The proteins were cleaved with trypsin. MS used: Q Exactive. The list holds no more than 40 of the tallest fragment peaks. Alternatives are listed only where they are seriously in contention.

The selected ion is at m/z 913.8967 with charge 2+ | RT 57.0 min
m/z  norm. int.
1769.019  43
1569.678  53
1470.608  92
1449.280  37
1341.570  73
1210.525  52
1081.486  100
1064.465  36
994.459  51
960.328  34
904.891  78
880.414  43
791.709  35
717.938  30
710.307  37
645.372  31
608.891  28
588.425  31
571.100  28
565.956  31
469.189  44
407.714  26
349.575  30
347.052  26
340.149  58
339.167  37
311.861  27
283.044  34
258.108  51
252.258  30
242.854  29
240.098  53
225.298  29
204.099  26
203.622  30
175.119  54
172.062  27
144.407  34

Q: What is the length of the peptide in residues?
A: The peptide is 15 residues long.

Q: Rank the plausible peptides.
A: {"QEVEMESNGLYQEDR": 0.99}

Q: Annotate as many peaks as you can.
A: 175.119 = y1+ +R, 710.307 = y5+, 880.414 = y7+ +GL, 994.459 = y8+ +N, 1081.486 = y9+ +S, 1210.525 = y10+ +E, 1341.570 = y11+ +M, 1470.608 = y12+ +E, 1569.678 = y13+ +V, 258.108 = b2+ +QE, 1064.465 = y9-NH3+, 240.098 = b2-H2O+, 339.167 = b3-H2O+, 340.149 = b3-NH3+, 469.189 = b4-NH3+, 904.891 = precursor-H2O++

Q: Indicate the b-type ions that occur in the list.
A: b2.